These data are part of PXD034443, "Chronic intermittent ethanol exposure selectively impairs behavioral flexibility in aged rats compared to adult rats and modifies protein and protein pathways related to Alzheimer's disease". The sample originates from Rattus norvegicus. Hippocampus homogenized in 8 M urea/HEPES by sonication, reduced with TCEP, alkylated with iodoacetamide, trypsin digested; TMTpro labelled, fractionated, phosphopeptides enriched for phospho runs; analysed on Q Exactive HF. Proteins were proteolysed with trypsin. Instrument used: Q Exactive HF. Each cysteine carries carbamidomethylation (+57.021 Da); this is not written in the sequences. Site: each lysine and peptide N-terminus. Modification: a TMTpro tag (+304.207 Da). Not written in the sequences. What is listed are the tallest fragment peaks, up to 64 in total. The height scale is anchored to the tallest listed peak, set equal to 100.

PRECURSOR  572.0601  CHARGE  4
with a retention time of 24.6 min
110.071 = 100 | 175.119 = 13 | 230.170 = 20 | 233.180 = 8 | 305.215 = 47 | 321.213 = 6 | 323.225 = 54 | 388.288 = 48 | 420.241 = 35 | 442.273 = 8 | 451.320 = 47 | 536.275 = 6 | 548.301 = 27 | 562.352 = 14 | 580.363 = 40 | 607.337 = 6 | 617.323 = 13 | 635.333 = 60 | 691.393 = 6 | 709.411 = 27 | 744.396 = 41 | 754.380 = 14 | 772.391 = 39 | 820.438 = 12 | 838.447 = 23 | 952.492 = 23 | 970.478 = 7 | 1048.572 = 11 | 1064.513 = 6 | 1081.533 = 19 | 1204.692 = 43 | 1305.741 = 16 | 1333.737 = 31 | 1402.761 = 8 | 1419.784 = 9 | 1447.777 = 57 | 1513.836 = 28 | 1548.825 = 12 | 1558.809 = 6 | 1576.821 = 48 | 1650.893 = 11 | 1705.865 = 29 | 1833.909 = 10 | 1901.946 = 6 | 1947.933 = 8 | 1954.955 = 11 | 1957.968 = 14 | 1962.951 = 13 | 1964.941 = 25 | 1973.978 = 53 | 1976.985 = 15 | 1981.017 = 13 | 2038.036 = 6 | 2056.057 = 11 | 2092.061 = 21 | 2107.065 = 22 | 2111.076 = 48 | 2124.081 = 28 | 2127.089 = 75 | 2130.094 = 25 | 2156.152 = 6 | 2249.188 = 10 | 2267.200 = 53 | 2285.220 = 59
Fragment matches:
| m/z | ion |
|---|---|
| 110.07 | immonium H |
| 305.22 | cleaved tag |
| 420.24 | b1 |
| 451.32 | y1 |
| 548.30 | b2 |
| 562.35 | y2-H2O |
| 580.36 | y2 |
| 607.34 | a3 |
| 617.32 | b3-H2O |
| 635.33 | b3 |
| 691.39 | y3-H2O |
| 709.41 | y3 |
| 744.40 | a4 |
| 754.38 | b4-H2O |
| 772.39 | b4 |
| 820.44 | y4-H2O |
| 838.45 | y4 |
| 952.49 | y5 |
| 1064.51 | y6-NH3 |
| 1081.53 | y6 |
| 1204.69 | b5 |
| 1305.74 | a6 |
| 1333.74 | b6 |
| 1419.78 | a7 |
| 1447.78 | b7 |
| 1513.84 | y7 |
| 1548.83 | a8 |
| 1558.81 | b8-H2O |
| 1576.82 | b8 |
| 1650.89 | y8 |
| 1705.87 | b9 |
| 2285.22 | parent |
Top candidate: DQSHKENEEEK 0.99
PTMs: only the fixed ones
Formula: C78[13C]21H160N20[15N]6O34
Precursor mass error: -0.2 ppm
Explained intensity: 59%
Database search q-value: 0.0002
From protein: Bifunctional coenzyme A synthase (Coasy, Q5XIA5)
Protein positions: 319-329
Organism: Rattus norvegicus
Residues the ladder does not order: none